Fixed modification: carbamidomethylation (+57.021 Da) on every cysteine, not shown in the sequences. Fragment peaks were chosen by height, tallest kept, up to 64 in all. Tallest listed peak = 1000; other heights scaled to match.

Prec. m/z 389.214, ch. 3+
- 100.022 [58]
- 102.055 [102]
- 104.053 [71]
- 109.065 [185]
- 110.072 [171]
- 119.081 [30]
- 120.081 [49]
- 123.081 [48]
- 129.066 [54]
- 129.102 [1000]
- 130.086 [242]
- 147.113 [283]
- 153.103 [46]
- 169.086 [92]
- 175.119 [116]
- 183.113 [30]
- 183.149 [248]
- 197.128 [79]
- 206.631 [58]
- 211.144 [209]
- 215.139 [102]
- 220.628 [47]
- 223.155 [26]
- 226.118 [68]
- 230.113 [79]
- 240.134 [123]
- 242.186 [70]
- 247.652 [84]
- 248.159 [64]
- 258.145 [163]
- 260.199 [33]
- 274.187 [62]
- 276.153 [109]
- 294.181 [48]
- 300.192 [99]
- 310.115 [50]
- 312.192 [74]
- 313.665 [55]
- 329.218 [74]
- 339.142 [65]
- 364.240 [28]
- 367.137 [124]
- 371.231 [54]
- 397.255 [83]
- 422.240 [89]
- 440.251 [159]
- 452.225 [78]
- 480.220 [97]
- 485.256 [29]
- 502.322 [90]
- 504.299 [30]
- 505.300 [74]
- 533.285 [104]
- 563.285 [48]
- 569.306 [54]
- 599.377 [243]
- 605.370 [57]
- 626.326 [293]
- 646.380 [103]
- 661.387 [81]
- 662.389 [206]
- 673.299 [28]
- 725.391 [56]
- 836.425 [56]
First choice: PLTQVGGDHIK as its M+1 isotope [high, 90%]
Elemental formula: C51H85N15O16
Bonds covered: 8 of 10
Protein's organism: Homo sapiens
Neutral mass: 1164.620 Da (M+1 peak)
Order taken from the database: P1-L2, G7-D8
Interpreted peaks: 110.07 is Imm-H; 129.10 is y1-H2O; 130.09 is y1-NH3; 147.11 is y1; 183.15 is a2; 211.14 is b2; 242.19 is y2-H2O; 260.20 is y2; 276.15 is y5-H2O++; 294.18 is b3-H2O; 310.12 is internal-GDH; 312.19 is b3; 313.67 is y6++; 367.14 is internal-GGDH; 397.26 is y3; 422.24 is b4-H2O; 440.25 is b4; 569.31 is y5; 626.33 is y6; 725.39 is y7; 836.43 is y8-NH3

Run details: The sample comes from Homo sapiens. The sample: material: cell line; strain: PEO1. For digestion, trypsin was used. The spectra were recorded with HCD fragmentation.